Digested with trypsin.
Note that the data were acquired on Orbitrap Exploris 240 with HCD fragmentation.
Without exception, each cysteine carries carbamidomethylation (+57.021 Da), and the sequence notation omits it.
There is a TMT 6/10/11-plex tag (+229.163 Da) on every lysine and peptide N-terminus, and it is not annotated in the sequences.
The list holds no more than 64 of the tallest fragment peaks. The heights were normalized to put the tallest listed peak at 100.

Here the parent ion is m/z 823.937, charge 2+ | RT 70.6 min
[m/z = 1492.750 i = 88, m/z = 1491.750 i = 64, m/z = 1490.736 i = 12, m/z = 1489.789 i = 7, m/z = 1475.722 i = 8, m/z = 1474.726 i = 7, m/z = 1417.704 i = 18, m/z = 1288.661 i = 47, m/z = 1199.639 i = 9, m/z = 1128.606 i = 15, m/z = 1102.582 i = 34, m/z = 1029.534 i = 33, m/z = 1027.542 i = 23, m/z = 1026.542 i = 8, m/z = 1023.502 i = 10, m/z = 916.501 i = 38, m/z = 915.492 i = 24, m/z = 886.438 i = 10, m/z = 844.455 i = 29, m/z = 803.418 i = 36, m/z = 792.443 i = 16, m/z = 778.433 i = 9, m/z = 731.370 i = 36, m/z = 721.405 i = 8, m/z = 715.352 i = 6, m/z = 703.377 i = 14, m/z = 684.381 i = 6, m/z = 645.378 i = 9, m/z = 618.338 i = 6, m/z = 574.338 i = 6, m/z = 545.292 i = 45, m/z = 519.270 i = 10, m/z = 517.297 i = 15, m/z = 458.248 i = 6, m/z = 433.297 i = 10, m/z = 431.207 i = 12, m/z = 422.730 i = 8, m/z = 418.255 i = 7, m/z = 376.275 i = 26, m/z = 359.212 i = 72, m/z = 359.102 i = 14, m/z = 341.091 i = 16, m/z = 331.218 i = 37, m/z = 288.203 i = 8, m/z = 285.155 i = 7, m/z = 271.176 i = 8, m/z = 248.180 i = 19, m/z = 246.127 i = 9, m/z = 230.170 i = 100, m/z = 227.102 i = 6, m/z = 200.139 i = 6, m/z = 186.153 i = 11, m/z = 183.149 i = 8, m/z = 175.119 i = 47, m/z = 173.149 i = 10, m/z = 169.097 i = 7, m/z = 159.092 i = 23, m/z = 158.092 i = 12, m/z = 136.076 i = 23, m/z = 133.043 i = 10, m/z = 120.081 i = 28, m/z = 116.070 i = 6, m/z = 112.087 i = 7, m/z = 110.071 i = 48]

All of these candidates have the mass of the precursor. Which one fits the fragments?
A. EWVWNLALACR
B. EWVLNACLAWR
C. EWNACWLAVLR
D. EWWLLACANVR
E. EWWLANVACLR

Chosen: E (EWWLANVACLR).

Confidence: 0.99
Assigned peaks:
  175.119 y1+
  288.203 y2+
  519.270 y4+
  618.338 y5+
  803.418 y7+
  916.501 y8+
  1102.582 y9+
  1288.661 y10+
  359.212 b1+
  545.292 b2+
  731.370 b3+
  844.455 b4+
  915.492 b5+
  1029.534 b6+
  1128.606 b7+
  1199.639 b8+
  158.092 y1-NH3+
  271.176 y2-NH3+
  431.207 y3-NH3+
  715.352 y6-NH3+
  331.218 a1+
  517.297 a2+
  703.377 a3+
  285.155 int(ANV)
  112.087 Imm-R-NH3
  133.043 Imm-C(cam)
  159.092 Imm-W
  230.170 whole tag